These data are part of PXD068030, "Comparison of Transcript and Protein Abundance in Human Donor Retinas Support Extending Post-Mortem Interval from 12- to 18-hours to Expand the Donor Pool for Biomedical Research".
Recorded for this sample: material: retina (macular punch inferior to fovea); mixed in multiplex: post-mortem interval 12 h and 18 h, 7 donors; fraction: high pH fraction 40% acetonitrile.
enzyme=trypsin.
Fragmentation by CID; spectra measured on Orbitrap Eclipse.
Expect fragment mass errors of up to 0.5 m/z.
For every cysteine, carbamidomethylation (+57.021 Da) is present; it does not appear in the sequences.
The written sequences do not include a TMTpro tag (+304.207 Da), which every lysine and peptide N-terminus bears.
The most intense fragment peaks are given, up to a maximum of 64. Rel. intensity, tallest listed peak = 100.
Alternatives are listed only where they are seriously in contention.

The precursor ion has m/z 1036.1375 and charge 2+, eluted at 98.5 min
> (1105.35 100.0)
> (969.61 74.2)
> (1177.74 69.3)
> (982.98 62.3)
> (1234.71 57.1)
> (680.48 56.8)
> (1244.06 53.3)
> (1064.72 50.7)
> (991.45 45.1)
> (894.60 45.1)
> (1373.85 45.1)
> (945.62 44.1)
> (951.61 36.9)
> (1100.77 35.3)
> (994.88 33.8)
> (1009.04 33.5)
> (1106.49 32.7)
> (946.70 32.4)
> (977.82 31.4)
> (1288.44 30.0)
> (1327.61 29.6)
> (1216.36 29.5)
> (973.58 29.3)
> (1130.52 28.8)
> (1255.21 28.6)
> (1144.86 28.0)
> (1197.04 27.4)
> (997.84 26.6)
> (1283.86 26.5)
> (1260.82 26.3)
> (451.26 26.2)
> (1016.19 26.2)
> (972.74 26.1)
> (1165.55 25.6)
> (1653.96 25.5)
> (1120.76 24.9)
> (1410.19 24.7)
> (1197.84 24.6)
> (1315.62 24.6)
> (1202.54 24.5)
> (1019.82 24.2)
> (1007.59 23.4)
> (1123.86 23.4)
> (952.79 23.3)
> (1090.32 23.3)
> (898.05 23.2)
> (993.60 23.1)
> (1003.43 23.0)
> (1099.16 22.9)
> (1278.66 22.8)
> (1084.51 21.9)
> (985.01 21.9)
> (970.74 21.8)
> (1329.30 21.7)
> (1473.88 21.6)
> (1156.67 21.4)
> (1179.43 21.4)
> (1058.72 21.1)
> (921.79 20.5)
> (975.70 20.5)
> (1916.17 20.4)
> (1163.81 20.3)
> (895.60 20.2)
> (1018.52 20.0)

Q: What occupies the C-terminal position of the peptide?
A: K (lysine).

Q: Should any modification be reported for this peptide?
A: Negative.

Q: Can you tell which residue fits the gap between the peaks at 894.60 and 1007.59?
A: The residue matching the gap of 112.99 is leucine or isoleucine (L/I), residue mass 113.08.

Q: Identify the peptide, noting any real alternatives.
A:
#1 LYLQELITITQK | 99%

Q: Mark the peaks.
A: 1177.74: b7+ | 680.48: y3+ | 1064.72: b6+ | 894.60: y5+ | 1373.85: b9-H2O+ | 951.61: b5+ | 1260.82: b8-H2O+ | 451.26: y1+ | 1653.96: y11+ | 1120.76: y7+ | 1007.59: y6+ | 952.79: b5+ isotope | 1473.88: y10-NH3+ | 895.60: y5+ isotope

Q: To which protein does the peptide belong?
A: Proteasome adapter and scaffold protein ECM29 (ECPAS, Q5VYK3), residues 1523 to 1534.

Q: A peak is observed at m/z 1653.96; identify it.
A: The ion at m/z 1653.96 is y11+, corresponding to the last 11 residues (YLQELITITQK), charge 1+.

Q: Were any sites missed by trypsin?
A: None were missed.

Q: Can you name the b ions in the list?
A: b5, b6 and b7.